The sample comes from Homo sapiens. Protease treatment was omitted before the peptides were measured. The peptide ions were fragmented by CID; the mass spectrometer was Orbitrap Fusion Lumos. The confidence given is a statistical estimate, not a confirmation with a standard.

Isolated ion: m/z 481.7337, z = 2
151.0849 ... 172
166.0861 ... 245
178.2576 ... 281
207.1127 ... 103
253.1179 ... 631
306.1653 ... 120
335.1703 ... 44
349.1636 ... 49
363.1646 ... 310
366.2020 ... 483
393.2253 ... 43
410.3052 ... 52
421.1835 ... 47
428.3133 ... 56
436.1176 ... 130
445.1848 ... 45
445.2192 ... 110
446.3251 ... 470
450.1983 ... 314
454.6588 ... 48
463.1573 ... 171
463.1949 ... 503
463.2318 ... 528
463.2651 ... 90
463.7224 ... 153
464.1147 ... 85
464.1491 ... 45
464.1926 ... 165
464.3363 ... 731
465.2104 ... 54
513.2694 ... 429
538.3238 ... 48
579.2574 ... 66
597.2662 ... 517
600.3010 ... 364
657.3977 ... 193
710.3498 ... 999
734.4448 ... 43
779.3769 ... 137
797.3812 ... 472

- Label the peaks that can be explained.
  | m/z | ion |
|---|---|
| 166.09 | y1 +F |
| 253.12 | y2 +S |
| 366.20 | y3 +L |
| 513.27 | y4 +F |
| 600.30 | y5 +S |
| 363.16 | b4 |
| 450.20 | b5 +S |
| 597.27 | b6 +F |
| 710.35 | b7 +L |
| 797.38 | b8 +S |
| 579.26 | b6-18 |
| 779.38 | b8-18 |
| 207.11 | a2 |
| 335.17 | a4 |

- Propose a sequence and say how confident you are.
  AYGASFLSF
P(correct): 0.99

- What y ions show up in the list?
  y1, y2, y3, y4 and y5.